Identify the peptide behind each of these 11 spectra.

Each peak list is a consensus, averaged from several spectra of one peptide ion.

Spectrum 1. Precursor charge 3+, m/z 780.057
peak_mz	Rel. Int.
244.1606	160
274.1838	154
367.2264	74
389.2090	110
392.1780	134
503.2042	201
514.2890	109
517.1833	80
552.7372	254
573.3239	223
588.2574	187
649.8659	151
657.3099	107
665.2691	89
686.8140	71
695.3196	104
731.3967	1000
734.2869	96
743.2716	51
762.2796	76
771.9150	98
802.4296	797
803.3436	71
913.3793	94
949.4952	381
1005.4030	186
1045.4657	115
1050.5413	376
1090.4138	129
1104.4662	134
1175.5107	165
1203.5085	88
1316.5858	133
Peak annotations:
y2+ 274.18
y3+ 389.21
y5+ 573.32
y7+ 731.40
y8+ 802.43
y9+ 949.50
y10+ 1050.54
b3+ 392.18
b6+ 665.27
b9+ 1005.40
b10+ 1104.47
b11+ 1175.51
b7-NH3+ 762.28
Call: YVESDANPEVALTFAGTALDVR, almost certain, 99%
Modifications: none
Chemical formula: C103H160N26O36

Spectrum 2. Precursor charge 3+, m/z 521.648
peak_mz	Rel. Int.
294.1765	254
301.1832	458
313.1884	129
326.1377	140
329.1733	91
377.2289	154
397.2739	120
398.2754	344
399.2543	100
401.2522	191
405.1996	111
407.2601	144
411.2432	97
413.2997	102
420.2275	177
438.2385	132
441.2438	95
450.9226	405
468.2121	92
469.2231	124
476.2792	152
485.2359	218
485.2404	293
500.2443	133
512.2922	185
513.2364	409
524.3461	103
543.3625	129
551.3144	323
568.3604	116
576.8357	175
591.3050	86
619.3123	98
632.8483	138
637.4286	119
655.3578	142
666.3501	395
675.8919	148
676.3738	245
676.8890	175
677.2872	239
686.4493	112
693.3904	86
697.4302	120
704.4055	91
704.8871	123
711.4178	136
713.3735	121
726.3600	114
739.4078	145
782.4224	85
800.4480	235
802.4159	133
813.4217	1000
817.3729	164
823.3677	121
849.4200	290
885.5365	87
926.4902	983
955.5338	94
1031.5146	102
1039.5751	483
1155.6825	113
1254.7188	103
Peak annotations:
y3+ 301.18
y4+ 438.24
y5+ 551.31
y6+ 666.35
y7+ 813.42
y8+ 926.49
y9+ 1039.58
y10++ 576.84
y12++ 675.89
y12+++ 450.92
b4+ 411.24
b5+ 524.35
b6+ 637.43
y4-H2O+ 420.23
FDLH internal 513.24
Call: VLPTLLLFDLHPGK, almost certain, 99%
Modifications: none
Chemical formula: C76H123N17O18

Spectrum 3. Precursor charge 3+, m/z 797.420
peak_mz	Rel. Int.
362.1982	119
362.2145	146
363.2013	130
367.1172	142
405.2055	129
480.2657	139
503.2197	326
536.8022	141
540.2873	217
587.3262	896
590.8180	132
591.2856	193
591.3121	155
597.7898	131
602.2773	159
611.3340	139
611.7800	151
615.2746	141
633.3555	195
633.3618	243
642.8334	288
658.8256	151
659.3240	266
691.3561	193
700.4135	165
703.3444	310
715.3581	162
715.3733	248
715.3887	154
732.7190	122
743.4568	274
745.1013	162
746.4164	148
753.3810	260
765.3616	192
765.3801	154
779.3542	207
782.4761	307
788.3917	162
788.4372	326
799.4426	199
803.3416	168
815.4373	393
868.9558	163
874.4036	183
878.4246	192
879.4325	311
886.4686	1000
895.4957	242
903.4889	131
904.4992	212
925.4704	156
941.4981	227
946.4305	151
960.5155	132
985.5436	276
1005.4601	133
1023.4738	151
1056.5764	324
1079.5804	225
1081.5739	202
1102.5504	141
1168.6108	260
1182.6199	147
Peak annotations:
y5+ 587.33
y6+ 700.41
y7+ 815.44
y8+ 886.47
y9+ 985.54
y10+ 1056.58
b3+ 362.20
b6+ 691.36
b9+ 1023.47
b9-H2O+ 1005.46
Call: VVYVETMSNPTLAVADIPMLAR, highly likely, 90%
Modifications: none
Chemical formula: C106H176N26O32S2

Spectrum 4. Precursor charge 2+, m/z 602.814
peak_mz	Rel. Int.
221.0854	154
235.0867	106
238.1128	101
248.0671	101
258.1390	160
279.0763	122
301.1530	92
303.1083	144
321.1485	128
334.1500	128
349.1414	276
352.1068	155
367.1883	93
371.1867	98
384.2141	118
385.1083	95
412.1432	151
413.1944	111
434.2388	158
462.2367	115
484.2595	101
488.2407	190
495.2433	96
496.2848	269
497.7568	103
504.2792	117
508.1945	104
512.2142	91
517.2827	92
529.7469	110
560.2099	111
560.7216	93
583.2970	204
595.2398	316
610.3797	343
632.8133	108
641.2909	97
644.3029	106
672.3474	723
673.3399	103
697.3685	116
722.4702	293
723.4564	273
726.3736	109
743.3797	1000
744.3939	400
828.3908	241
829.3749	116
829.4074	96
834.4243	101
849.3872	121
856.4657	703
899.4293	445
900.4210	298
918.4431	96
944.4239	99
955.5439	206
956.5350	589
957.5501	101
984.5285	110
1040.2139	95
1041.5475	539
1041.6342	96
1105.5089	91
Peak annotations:
y5++ 301.15
y6+ 672.35
y7+ 743.38
y8+ 856.47
y9+ 984.53
y10+ 1041.55
b2+ 221.09
b3+ 349.14
b4+ 462.24
y5-H2O+ 583.30
y7-NH3+ 726.37
y9-NH3++ 484.26
b9-NH3+ 944.42
a3+ 321.15
a4+ 434.24
QIAA internal 384.21
y6+ 13C 673.34
y7+ 13C 744.39
Call: YGQIAAEDLPK, almost certain, 99%
Modifications: none
Chemical formula: C54H85N13O18

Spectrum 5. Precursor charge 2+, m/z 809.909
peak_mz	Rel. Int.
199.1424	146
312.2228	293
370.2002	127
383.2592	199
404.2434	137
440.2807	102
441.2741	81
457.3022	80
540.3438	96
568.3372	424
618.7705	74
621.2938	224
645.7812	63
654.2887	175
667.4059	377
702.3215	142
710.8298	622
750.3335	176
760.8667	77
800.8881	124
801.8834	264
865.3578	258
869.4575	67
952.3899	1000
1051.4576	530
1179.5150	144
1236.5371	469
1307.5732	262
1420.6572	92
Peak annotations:
y4+ 404.24
y6+ 621.29
y7+ 750.33
y8+ 865.36
y9+ 952.39
y10+ 1051.46
y11+ 1179.52
y12+ 1236.54
y12++ 618.77
y13+ 1307.57
y13++ 654.29
y14+ 1420.66
y14++ 710.83
b2+ 199.14
b3+ 312.22
b4+ 383.26
b5+ 440.28
b6+ 568.34
b7+ 667.41
b9+ 869.46
y13-NH3++ 645.78
y14-NH3++ 702.32
a6+ 540.34
parent-H2O++ 800.89
LAGQ internal 370.20
Call: VVLAGQVSDEGC(cam)SLGK, almost certain, 99%
Modifications: carbamidomethylation on C12
Chemical formula: C67H115N19O25S

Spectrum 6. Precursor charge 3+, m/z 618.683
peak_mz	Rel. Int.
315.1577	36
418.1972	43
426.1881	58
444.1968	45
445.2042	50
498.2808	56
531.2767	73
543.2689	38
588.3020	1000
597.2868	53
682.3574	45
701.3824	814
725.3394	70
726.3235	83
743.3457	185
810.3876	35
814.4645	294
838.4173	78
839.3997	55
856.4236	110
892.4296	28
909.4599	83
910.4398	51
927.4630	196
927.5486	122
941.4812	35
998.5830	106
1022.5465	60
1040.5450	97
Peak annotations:
y3+ 418.20
y4+ 531.28
y5+ 588.30
y6+ 701.38
y7+ 814.46
y8+ 927.55
y9+ 998.58
b4+ 444.20
b5+ 543.27
b7+ 743.35
b8+ 856.42
b9+ 927.46
b10+ 1040.55
b4-H2O+ 426.19
b7-H2O+ 725.34
b7-NH3+ 726.32
b8-H2O+ 838.42
b8-NH3+ 839.40
b9-H2O+ 909.46
b9-NH3+ 910.44
a3+ 315.16
Call: VENTVAELALILGINER, almost certain, 99%
Modifications: none
Chemical formula: C81H140N22O27

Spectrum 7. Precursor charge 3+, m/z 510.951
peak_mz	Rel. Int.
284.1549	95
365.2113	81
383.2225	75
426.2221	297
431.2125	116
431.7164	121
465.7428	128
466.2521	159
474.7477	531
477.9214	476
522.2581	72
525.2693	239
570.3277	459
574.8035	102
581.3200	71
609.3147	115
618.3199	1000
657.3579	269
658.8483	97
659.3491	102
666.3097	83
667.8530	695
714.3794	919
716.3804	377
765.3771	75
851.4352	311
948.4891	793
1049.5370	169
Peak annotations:
y5+ 570.33
y6+ 657.36
y7+ 714.38
y8+ 851.44
y8++ 426.22
y9+ 948.49
y9++ 474.75
y10+ 1049.54
y10++ 525.27
y11++ 574.80
y12++ 618.32
y13++ 667.85
y14++ 716.38
y14+++ 477.92
b4+ 383.22
y9-H2O++ 465.74
y12-H2O++ 609.31
y13-H2O++ 658.85
b4-H2O+ 365.21
PVS internal 284.15
PVSVTP internal 581.32
y13-H2O++ 13C 659.35
Call: VPVSVTPHGSPLQGR, almost certain, 99%
Modifications: none
Chemical formula: C67H111N21O20

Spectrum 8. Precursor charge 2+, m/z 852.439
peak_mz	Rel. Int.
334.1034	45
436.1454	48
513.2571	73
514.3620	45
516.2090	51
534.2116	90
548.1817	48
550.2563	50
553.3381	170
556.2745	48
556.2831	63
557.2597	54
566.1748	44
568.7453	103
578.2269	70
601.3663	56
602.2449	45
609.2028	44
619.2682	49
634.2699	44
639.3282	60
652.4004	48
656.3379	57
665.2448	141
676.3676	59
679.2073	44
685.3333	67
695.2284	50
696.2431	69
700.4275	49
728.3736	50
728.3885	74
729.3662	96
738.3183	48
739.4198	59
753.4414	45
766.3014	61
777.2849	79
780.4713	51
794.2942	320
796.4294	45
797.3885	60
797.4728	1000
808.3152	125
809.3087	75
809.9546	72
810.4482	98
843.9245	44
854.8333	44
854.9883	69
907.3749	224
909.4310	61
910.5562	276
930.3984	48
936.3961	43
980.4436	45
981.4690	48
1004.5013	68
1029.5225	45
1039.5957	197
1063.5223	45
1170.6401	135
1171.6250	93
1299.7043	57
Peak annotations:
y4+ 514.36
y6+ 700.43
y7+ 797.47
y8+ 910.56
y9+ 1039.60
y10+ 1170.64
b5+ 534.21
b6+ 665.24
b7+ 794.29
b8+ 907.37
b5-H2O+ 516.21
a7+ 766.30
parent-NH3++ 843.92
y10+ 13C 1171.63
Call: VSSMEMEIPADLIIR, almost certain, 99%
Modifications: none
Chemical formula: C73H126N18O24S2

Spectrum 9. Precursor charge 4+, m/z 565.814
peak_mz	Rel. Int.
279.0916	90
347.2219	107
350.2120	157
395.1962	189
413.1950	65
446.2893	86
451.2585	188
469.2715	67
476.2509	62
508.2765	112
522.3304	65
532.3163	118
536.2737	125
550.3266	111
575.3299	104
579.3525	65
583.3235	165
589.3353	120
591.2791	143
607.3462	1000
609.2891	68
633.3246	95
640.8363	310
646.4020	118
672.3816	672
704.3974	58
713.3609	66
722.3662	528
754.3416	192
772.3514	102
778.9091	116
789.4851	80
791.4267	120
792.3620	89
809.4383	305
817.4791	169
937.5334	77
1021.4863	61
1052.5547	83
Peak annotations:
y3+ 347.22
y4+ 446.29
y5+ 575.33
y6+ 672.38
y7+ 809.44
y8+ 937.53
y8++ 469.27
y9+ 1052.55
y10++ 583.32
y11++ 640.84
y12++ 722.37
y13++ 778.91
b3+ 350.21
b4+ 451.26
b5+ 550.33
b6+ 607.35
b7+ 704.40
b8+ 817.48
y7-H2O+ 791.43
y12-H2O++ 713.36
b5-H2O+ 532.32
b6-H2O+ 589.34
a5+ 522.33
a6+ 579.35
a8+ 789.49
YD internal 279.09
HTVG internal 395.20
PEVS internal 413.20
Call: VIHTVGPIYDLDKHPEVSLK, almost certain, 99%
Modifications: none
Chemical formula: C104H166N26O30

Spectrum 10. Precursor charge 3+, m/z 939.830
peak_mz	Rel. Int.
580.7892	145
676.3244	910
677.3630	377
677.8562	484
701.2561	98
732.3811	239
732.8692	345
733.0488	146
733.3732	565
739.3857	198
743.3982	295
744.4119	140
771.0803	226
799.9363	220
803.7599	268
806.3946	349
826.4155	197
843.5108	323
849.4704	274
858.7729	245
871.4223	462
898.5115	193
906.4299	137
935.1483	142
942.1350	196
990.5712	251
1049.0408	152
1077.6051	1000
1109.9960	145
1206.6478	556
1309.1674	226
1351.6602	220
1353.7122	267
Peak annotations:
y7+ 843.51
y8+ 990.57
y9+ 1077.61
y10+ 1206.65
y11+ 1353.71
y11++ 677.36
y22++ 1309.17
b12+ 1351.66
b12++ 676.32
b13++ 732.87
b14++ 806.39
b19++ 1110.00
y11++ 13C 677.86
b13++ 13C 733.37
Call: TVVC(cam)TIHQPSIDIFESFDELLLLK, highly likely, 90%
Modifications: carbamidomethylation on C4
Chemical formula: C129H205N29O39S

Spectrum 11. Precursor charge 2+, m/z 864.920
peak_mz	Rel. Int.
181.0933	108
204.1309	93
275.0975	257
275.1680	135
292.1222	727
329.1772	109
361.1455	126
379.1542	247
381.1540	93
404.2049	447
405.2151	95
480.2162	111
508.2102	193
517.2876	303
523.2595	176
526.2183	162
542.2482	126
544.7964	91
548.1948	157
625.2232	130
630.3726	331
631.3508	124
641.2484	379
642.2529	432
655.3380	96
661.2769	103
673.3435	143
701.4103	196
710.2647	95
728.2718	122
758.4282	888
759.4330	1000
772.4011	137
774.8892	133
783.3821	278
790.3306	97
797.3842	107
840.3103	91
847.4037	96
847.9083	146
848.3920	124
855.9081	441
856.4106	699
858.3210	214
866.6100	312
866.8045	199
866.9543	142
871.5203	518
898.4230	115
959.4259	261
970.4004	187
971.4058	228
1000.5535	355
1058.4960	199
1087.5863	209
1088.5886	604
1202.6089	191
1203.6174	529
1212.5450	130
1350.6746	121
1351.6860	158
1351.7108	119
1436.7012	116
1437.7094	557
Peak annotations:
y2+ 204.13
y3+ 275.17
y4+ 404.20
y5+ 517.29
y6+ 630.37
y7+ 701.41
y8+ 758.43
y9+ 871.52
y10+ 1000.55
y11+ 1087.59
y12+ 1202.61
y14+ 1436.70
y15++ 783.38
b7+ 858.32
b8+ 971.41
b11+ 1212.55
b2-H2O+ 275.10
b5-NH3+ 625.22
b7-H2O+ 840.31
parent-H2O++ 855.91
parent-NH3++ 856.41
y4+ 13C 405.22
Call: YQ(deam)SFDSEIGALIEAGK, almost certain, 99%
Modifications: deamidation on Q2
Chemical formula: C77H117N17O28

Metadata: Sampled organism(s): Zea mays. Peptide fragmentation: CID.